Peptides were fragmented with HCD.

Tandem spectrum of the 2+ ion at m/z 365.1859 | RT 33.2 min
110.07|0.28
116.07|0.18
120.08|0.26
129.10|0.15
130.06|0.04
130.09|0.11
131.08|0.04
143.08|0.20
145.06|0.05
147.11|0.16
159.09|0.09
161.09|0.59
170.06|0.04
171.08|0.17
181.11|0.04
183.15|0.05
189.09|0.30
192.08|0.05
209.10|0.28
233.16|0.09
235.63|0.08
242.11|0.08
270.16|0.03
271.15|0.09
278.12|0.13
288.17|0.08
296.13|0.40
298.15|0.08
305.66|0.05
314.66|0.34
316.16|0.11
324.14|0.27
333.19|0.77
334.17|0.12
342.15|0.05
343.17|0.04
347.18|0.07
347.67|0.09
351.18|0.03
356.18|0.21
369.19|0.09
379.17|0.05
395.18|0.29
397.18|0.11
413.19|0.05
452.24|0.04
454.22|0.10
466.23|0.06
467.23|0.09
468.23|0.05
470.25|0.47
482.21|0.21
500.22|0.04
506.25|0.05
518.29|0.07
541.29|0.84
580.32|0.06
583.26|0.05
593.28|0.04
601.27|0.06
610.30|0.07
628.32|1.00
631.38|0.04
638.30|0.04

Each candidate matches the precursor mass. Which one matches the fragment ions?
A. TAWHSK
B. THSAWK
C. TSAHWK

Final answer: C, TSAHWK. Totals of matched b and y ions: 4 for A, 6 for B and 10 for C.

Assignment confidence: very strong
Fragment annotation:
y(1) +K: 147.11
y(2) +W: 333.19
y(3) +H: 470.25
y(4) +A: 541.29
y(4)^2: 271.15
y(5) +S: 628.32
y(5)^2: 314.66
b(2) +TS: 189.09
b(4) +AH: 397.18
b(5) +W: 583.26
y(1)-H2O: 129.10
y(1)-NH3: 130.09
y(2)-NH3: 316.16
y(3)-H2O: 452.24
y(5)-H2O: 610.30
y(5)-H2O^2: 305.66
b(2)-H2O: 171.08
b(3)-H2O: 242.11
b(4)-H2O: 379.17
a(2): 161.09
a(4): 369.19
precursor-H2O^2: 356.18
AH-CO internal: 181.11
AH internal: 209.10
SAH-H2O internal: 278.12
SAH internal: 296.13
HW internal: 324.14
AHW internal: 395.18
SAHW internal: 482.21
imm. H: 110.07
imm. W: 159.09